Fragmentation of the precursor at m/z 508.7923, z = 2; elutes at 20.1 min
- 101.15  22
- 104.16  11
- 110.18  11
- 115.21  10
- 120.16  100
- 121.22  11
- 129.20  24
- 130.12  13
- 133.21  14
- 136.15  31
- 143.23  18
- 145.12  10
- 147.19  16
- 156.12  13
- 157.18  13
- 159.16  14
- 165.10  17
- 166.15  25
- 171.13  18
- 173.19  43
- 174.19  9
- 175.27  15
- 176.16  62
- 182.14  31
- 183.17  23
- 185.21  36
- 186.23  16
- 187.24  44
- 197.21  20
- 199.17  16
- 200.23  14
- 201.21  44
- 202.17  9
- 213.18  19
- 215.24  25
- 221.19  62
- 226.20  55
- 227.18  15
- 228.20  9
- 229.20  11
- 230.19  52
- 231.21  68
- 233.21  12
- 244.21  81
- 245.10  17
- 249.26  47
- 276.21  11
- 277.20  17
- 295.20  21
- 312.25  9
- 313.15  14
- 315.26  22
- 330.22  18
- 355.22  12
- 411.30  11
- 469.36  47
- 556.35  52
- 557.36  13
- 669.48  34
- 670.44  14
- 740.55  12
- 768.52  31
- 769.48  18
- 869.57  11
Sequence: FTVLSPQPK
Conf.: secure
Mods: none
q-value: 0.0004
Source protein: Flocculation protein FLO11 isoform X1 (409093, A0A7M7M101)
Protein's organism: Apis mellifera
Stretches of unproven order: P6-Q7
Peak assignments:
129.20: y1-18
147.19: y1
221.19: a2
226.20: y2-18
231.21: b2-18
244.21: y2
249.26: b2
330.22: b3-18
355.22: y3-17
469.36: y4
556.35: y5
557.36: y5 isotope
669.48: y6
670.44: y6 isotope
768.52: y7
769.48: y7 isotope
869.57: y8

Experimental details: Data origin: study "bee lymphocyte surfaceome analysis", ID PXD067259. Sample source (organism): Apis mellifera. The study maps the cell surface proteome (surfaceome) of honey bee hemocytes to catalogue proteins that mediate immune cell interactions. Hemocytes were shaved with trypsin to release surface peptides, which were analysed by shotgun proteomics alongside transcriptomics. The enzyme used for digestion was trypsin. The peptide ions were fragmented by HCD; the mass spectrometer was Orbitrap Exploris 240. Fragment tolerance: 0.5 m/z.